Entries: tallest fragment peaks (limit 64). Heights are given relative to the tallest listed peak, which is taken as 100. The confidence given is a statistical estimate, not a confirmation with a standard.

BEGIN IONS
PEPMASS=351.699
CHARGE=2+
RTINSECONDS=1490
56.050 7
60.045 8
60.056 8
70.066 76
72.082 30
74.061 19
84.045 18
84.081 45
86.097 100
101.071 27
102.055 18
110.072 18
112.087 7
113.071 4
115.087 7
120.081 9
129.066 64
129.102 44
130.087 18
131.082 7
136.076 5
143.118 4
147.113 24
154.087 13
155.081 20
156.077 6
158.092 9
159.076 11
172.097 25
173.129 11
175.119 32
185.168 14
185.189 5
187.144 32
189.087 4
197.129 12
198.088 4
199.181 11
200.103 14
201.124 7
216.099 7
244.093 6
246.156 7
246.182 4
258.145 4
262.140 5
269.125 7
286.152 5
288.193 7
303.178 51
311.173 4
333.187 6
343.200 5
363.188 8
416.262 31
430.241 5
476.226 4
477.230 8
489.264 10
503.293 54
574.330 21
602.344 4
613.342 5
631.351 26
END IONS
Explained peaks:
y1 +R 175.12
y2 +A 246.16
y3 +G 303.18
y4 +L 416.26
y5 +S 503.29
y6 +A 574.33
y7 +G 631.35
b2 +AG 129.07
b3 +A 200.10
y1-NH3 158.09
y3-NH3 286.15
y7-H2O 613.34
b4-H2O 269.13
a2 101.07
internal-AS-CO 131.08
internal-AS 159.08
internal-SL-CO 173.13
internal-GAS-H2O 198.09
internal-SL 201.12
internal-GAS 216.10
internal-SLG 258.15
imm S 60.05
imm L/I 86.10
imm R-NH3 112.09
Sequence: AGASLGAR
Confidence: near certain, 99%
Molecular formula: C28H51N11O10 | Calculated mass: 701.3820 Da | Cleavages seen: 7 of 7 | Protein: NADH dehydrogenase [ubiquinone] 1 alpha subcomplex subunit 4-like 2 (NDUFA4L2, Q9NRX3) | Protein's organism: Homo sapiens

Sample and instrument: The sample analysed here came from Homo sapiens. Sample conditions: material: high-grade serous ovarian tumour tissue; clinical group: high-grade serous ovarian cancer. The proteins were cleaved with trypsin. Ion dissociation was performed by HCD.